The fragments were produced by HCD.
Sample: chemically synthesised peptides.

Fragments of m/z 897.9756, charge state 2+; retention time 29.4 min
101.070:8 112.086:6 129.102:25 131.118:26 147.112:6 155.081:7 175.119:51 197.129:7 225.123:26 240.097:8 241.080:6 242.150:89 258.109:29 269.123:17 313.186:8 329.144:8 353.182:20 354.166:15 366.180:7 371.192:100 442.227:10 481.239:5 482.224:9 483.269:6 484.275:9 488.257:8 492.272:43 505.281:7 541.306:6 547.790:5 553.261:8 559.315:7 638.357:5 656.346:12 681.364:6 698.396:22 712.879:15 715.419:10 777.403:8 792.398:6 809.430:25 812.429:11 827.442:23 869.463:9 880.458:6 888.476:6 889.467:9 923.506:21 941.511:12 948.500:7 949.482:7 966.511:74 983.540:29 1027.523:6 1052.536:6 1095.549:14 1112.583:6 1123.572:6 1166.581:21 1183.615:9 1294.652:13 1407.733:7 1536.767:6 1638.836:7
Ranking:
1. IQELQAEPGNPLSSRR - 99%
PTMs: none | Formula: C75H127N25O26 | Error: -1.0 ppm | Measured neutral mass: 1793.937 Da
What each peak is:
101.07  imm. Q
112.09  imm. R-17
155.08  int(PG)
175.12  y1
225.12  b2-17
240.10  int(QE-18)
242.15  b2
258.11  int(QE)
269.12  int(PGN)
313.19  int(LQA)
329.14  int(QAE)
353.18  b3-18
354.17  b3-17
366.18  int(PGNP)
371.19  b3
442.23  int(ELQA)
483.27  y9-18(2+)
484.28  b4
488.26  y4-17
492.27  y9(2+)
505.28  y4
541.31  int(PLSSR)
547.79  y10-18(2+)
656.35  y12(2+)
698.40  y6-17
712.88  y13(2+)
715.42  y6
777.40  y14(2+)
869.46  y8-17
889.47  precursor-17(2+)
966.51  y9-17
983.54  y9
1095.55  y10-17
1112.58  y10
1166.58  y11-17
1183.62  y11
1294.65  y12-17
1407.73  y13-17
1536.77  y14-17